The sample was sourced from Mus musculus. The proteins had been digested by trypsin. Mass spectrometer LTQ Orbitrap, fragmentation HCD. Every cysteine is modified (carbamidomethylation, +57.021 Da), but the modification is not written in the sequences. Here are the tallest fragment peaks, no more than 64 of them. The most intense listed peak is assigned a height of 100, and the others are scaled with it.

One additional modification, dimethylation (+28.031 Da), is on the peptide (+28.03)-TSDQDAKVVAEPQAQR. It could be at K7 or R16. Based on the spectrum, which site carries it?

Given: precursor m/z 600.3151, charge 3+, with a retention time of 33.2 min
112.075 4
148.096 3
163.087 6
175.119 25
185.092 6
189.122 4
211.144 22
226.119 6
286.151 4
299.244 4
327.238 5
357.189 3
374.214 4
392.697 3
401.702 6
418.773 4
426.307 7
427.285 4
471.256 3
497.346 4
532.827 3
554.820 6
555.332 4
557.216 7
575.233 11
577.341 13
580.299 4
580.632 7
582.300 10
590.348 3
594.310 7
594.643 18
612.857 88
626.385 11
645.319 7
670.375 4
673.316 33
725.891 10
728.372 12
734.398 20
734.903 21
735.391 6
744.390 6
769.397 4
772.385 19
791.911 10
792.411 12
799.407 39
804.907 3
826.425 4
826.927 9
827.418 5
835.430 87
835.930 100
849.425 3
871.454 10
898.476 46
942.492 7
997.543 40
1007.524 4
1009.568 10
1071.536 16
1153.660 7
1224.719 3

The modified site is K7, giving (+28.03)-TSDQDAK(+28.03)VVAEPQAQR. Agreement with y7 at 799.407, y8 at 898.476 and y9 at 997.543 is found for K7 but not for R16.

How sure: probable
What each peak is: 175.119 y1, 189.122 a2, 226.119 internal PQ, 286.151 y2-NH3, 327.238 internal AK(+28.03)V, 357.189 y3-NH3, 374.214 y3, 392.697 b7-H2O++, 401.702 b7++, 426.307 internal AK(+28.03)VV, 471.256 internal QDAK(+28.03), 557.216 b5-H2O, 575.233 b5, 577.341 y10++, 582.300 y5-NH3, 594.310 precursor-H2O+++, 594.643 precursor-NH3+++, 612.857 y11++, 670.375 y12++, 725.891 y13-NH3++, 728.372 y6, 734.398 y13++, 734.903 y13++ M+1, 791.911 y14++, 792.411 y14++ M+1, 799.407 y7, 826.425 y15-H2O++, 826.927 y15-NH3++, 835.430 y15++, 835.930 y15++ M+1, 898.476 y8, 997.543 y9, 1153.660 y10, 1224.719 y11